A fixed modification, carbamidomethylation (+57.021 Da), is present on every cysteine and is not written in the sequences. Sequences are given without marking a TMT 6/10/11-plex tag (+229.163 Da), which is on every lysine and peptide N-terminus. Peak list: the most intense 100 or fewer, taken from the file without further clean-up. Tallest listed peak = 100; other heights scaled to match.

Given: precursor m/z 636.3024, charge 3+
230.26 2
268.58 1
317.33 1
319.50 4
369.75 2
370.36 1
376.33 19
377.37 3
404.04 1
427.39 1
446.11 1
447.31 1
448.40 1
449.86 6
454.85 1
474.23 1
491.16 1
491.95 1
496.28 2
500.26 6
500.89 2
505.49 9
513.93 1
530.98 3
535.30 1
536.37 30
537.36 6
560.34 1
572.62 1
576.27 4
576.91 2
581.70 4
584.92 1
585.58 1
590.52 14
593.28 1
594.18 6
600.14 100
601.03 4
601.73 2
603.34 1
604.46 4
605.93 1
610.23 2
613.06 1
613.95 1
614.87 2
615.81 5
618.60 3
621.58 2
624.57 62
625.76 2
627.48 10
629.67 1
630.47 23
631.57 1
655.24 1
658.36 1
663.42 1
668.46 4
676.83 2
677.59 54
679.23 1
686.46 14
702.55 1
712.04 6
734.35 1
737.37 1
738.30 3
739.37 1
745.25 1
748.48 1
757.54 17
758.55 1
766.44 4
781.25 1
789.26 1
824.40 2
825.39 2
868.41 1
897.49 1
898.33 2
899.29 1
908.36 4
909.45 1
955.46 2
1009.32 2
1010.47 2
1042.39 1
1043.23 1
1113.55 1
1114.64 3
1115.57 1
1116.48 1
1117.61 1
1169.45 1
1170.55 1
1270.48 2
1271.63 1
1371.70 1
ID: DEPSSYTCTTCK (confidence 0.99)
PTMs: only the fixed ones
Chemical formula: C73[13C]8H129N17[15N]2O29S2
Matched intensity: 42%
Cleavages seen: 7 of 11
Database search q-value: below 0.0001
Protein match: BCL11 transcription factor A (Bcl11a, Q9QYE3)
Location: 165-176
Neutral mass: 1905.885 Da
Order taken from the database: D1-S5
Marked peaks:
y1 376.33
y2 536.37
y3^2 319.50
y4 738.30
y4^2 369.75
y5 898.33
y5^2 449.86
y6^2 500.26
y7^2 581.70
b6 908.36
b7^2 505.49
b10^2 686.46
b11^2 766.44
b8-H2O^2 576.27
b10-H2O^2 677.59
b11-H2O^2 757.54
precursor-H2O^3 630.47
y1 13C 377.37
y2 13C 537.36
y4 13C 739.37
y5 13C 899.29
b6 13C 909.45

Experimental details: Taxonomy: Mus musculus. Lysates acetone precipitated, reduced, alkylated, trypsin digested, TMT labelled and mixed, high pH reversed-phase fractionated into 24 concatenated fractions; nanoLC C18 on Orbitrap Fusion Lumos in SPS-MS3 mode. Peptides were generated by digestion with trypsin. Fragmentation by CID. Low-resolution MS/MS; allow 0.5 m/z on fragment masses.